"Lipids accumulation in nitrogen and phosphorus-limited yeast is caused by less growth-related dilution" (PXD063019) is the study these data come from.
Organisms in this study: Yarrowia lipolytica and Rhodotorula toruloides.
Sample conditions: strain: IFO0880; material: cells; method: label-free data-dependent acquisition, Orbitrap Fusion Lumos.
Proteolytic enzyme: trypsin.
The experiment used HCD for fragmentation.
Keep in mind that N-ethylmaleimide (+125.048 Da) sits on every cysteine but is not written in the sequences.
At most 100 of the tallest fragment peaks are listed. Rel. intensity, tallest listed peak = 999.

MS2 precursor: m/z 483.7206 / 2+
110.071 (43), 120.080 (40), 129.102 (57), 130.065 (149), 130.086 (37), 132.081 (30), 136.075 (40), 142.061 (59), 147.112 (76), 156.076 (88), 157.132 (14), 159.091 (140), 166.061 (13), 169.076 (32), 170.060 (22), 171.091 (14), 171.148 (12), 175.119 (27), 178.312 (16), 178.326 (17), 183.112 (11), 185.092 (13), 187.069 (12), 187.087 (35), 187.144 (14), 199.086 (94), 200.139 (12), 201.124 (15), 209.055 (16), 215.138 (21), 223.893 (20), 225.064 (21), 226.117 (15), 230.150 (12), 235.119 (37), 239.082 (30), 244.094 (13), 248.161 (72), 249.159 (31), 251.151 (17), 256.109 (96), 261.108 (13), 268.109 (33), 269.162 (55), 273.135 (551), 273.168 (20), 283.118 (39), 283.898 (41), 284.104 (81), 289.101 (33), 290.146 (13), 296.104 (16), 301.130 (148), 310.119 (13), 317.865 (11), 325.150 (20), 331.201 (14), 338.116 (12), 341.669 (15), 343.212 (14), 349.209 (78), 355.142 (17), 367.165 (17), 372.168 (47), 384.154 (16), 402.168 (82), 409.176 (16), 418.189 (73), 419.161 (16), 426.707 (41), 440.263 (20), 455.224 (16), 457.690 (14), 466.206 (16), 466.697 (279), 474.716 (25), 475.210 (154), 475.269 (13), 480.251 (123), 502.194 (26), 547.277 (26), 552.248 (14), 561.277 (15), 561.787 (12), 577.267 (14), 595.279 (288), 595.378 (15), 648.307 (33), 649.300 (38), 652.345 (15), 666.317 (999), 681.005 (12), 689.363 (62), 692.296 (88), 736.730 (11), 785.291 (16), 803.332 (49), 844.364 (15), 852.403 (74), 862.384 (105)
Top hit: NWADMTTK [secure]
Mods: none | Formula: C41H63N11O14S | Theoretical neutral mass: 965.4277 Da | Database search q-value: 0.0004 | Precursor neutral mass: 965.427 Da | Order not shown by the fragments: none
Peak identities: {"y1": 147.112, "y2": 248.161, "y3": 349.209, "y4": 480.251, "y5": 595.279, "y6": 666.317, "y7": 852.403, "y7²⁺": 426.707, "b2": 301.130, "b3": 372.168, "y1-H2O": 129.102, "y1-NH3": 130.086, "y2-H2O": 230.150, "y3-H2O": 331.201, "y5-H2O": 577.267, "y6-H2O": 648.307, "y6-NH3²⁺": 325.150, "y7-NH3²⁺": 418.189, "b2-H2O": 283.118, "b2-NH3": 284.104, "b3-NH3": 355.142, "a2": 273.135, "prec-H2O²⁺": 474.716, "prec-NH3²⁺": 475.210, "internal-ADMT": 419.161, "imm(W)": 159.091}